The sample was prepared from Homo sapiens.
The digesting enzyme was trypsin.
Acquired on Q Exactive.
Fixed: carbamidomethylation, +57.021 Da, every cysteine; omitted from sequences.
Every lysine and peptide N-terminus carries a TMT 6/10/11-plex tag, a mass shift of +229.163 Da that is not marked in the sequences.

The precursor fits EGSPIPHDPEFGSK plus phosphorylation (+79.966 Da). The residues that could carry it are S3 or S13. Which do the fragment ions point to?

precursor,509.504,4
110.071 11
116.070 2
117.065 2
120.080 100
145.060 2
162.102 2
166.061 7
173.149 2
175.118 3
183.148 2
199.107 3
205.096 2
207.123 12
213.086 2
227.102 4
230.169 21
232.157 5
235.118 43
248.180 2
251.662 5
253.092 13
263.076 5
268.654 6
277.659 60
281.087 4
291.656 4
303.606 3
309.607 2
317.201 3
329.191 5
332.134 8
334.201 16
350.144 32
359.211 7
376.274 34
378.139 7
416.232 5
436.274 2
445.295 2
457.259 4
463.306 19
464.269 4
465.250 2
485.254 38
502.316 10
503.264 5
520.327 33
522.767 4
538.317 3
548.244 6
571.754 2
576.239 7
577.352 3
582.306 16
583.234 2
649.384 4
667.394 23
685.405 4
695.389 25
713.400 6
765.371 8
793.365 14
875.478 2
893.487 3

The peptide is EGS[Phospho]PIPHDPEFGSK; the site is S3. For y2 at 463.306, y3 at 520.327 and y4 at 667.394, S3 gives a match and placement on S13 gives none.

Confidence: 99%
Assigned peaks: y1 376.274, y2 463.306, y2^2+ 232.157, y3 520.327, y4 667.394, y4^2+ 334.201, y6 893.487, b1 359.211, b2 416.232, b3 583.234, b5 793.365, b8^2+ 571.754, y2-H2O 445.295, y3-H2O 502.316, y3-H2O^2+ 251.662, y4-H2O 649.384, y6-H2O 875.478, b3-H3PO4 485.254, b4-H3PO4 582.306, b5-H3PO4 695.389, b7-H3PO4^2+ 465.250, b8-H3PO4^2+ 522.767, a5 765.371, internal GS-CO 117.065, internal GS 145.060, internal PE-CO 199.107, internal FG 205.096, internal PH-CO 207.123, internal DP 213.086, internal PE 227.102, internal PH 235.118, internal HD 253.092, internal PHD 350.144, internal S[Phospho]PI 378.139, internal PHDPE 576.239, imm. H 110.071, imm. F 120.080, whole tag 230.169